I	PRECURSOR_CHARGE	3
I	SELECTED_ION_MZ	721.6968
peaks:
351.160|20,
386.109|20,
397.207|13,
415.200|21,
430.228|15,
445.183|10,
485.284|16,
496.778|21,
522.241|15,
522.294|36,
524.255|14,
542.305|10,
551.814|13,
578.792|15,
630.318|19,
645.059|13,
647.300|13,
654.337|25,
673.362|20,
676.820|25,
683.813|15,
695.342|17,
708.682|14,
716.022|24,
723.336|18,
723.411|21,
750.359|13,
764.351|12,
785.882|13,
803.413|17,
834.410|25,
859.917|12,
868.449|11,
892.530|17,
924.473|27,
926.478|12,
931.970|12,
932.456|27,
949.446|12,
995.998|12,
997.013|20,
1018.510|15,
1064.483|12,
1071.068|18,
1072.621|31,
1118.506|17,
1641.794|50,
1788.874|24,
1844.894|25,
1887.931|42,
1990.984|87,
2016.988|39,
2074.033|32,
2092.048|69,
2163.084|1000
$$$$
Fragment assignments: y(4)+ at 522.29, y(8)+ at 926.48, y(11)++ at 647.30, y(14)++ at 803.41, y(16)++ at 931.97, y(17)+ at 1990.98, y(17)++ at 996.00, y(18)+ at 2092.05, b(4)+ at 430.23, b(9)++ at 485.28, b(12)++ at 676.82, b(13)++ at 750.36, b(14)++ at 785.88, b(15)+ at 1641.79, b(16)+ at 1788.87, b(17)+ at 1887.93, b(18)+ at 2016.99, y(16)-H2O+ at 1844.89, y(18)-H2O+ at 2074.03, b(6)-NH3+ at 654.34, b(10)-NH3++ at 542.31, parent-NH3+++ at 716.02, parent+ at 2163.08
Proposed sequence: ATKEQLKAVMDDFAAFVEK with a sodium ion in place of a proton (+21.982 Da) (unlocalised) (90%)

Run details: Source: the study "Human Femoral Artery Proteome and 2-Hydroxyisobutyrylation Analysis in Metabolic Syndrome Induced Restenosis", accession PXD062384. The sample originates from Homo sapiens. Proteolysis: trypsin. Measured on timsTOF Pro. Where isotope peaks gave a fragment's charge, it was converted to its singly charged m/z.